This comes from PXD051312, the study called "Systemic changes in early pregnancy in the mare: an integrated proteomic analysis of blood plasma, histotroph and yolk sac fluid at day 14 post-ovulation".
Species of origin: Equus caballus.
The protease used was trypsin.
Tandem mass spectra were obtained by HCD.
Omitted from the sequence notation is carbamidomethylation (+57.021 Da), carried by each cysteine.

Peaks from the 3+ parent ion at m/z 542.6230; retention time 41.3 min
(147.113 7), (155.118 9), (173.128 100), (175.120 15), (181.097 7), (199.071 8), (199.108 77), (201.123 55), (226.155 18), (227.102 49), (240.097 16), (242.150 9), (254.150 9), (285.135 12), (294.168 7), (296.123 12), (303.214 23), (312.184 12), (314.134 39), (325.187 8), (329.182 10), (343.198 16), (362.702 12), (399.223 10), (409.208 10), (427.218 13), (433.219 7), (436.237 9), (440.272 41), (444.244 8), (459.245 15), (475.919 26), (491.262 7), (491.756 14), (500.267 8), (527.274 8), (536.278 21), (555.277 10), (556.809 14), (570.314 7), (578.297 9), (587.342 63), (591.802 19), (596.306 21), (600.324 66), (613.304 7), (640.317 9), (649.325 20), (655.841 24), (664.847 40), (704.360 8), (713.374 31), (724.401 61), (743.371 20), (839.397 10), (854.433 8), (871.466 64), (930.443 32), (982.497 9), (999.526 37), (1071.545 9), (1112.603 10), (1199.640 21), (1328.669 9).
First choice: VTPESLQFHFHRK
Certainty: confident
Also possible: none found
PTMs: none
Formula: C75H112N22O19
Monoisotopic mass: 1624.8474 Da
Explained intensity: 76%
Bond coverage: 11 of 12
Specificity: one end was not made by the enzyme
Residues whose order the peaks leave open: V1-T2
Explained peaks:
- y1, 147.113
- a2, 173.128
- TP-H2O internal, 181.097
- TP internal, 199.108
- b2, 201.123
- PE internal, 227.102
- LQ internal, 242.150
- FH internal, 285.135
- HR internal, 294.168
- PES-H2O internal, 296.123
- y2, 303.214
- PES internal, 314.134
- SLQ internal, 329.182
- y5++, 362.702
- a4, 399.223
- b4-H2O, 409.208
- b4, 427.218
- y6++, 436.237
- y3, 440.272
- y11+++, 475.919
- y7-NH3++, 491.756
- y7++, 500.267
- PESLQ internal, 555.277
- y8++, 556.809
- y4-NH3, 570.314
- HFHR internal, 578.297
- y4, 587.342
- y9++, 600.324
- y10-H2O++, 655.841
- y10++, 664.847
- y11-H2O++, 704.360
- y11++, 713.374
- y5, 724.401
- y6-NH3, 854.433
- y6, 871.466
- y7-NH3, 982.497
- y7, 999.526
- y8, 1112.603
- y9, 1199.640